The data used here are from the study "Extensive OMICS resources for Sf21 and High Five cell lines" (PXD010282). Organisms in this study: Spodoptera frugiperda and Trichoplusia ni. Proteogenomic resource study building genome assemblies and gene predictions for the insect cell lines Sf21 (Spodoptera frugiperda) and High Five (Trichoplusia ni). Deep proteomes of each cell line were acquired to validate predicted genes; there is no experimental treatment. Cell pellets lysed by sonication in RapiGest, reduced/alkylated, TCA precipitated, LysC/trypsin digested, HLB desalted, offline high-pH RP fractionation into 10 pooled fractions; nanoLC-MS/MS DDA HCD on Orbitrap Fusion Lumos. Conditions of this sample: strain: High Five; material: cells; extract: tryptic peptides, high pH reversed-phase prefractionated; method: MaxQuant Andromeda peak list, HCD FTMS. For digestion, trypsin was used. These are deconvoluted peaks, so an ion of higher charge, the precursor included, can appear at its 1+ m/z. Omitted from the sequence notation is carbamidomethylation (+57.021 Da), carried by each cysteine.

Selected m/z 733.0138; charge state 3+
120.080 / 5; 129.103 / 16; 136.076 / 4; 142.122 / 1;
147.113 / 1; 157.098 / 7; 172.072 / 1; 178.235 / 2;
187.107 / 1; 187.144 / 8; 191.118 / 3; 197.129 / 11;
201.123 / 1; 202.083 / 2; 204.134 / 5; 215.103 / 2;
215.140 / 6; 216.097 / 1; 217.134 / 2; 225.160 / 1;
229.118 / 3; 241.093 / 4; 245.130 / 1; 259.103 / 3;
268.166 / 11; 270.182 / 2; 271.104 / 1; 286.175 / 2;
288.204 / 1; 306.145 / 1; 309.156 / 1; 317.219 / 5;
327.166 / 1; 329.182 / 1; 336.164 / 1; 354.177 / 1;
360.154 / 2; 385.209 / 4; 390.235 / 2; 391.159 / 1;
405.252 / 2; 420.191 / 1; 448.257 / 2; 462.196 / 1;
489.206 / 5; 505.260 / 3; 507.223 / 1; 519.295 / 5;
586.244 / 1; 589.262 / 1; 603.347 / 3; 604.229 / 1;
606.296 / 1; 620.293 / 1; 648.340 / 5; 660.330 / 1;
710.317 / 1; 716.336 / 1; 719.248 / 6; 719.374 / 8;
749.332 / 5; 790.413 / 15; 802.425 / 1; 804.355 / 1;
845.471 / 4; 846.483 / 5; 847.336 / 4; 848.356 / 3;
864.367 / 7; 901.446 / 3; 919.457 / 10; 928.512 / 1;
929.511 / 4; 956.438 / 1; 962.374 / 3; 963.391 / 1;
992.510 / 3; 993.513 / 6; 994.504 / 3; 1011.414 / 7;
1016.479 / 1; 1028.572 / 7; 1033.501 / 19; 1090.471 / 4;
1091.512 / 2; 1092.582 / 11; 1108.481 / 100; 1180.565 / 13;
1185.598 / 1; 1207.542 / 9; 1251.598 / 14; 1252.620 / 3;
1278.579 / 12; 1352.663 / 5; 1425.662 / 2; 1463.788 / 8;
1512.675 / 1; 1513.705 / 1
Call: GVLDVSNSFAVPFDEDDKDK (very high)
Monoisotopic mass: 2196.0223 Da
Mass error: -1.2 ppm
Explained intensity: 52%
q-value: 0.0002
Precursor neutral mass: 2196.020 Da
Stretches of unproven order: G1-V2, V5-N7, K18-D19
Matched peaks: F immonium 120.08, a2 129.10, y1 147.11, b2 157.10, y3-NH3^2+ 187.11, internal VP 197.13, internal LD-CO 201.12, internal SN 202.08, internal DV 215.10, internal PF-CO 217.13, internal LD 229.12, internal PF 245.13, internal AVP 268.17, b3 270.18, internal SFA 306.15, internal PFD 360.15, b4 385.21, y3 390.24, internal NSFA 420.19, y4 505.26, internal PFDED 604.23, y5 620.29, internal PFDEDD 719.25, y6 749.33, y7-NH3 847.34, y7 864.37, b9-H2O 901.45, b9 919.46, y8 1011.41, y9-H2O 1090.47, y9 1108.48, y10 1207.54, y11 1278.58, y12 1425.66, y13 1512.68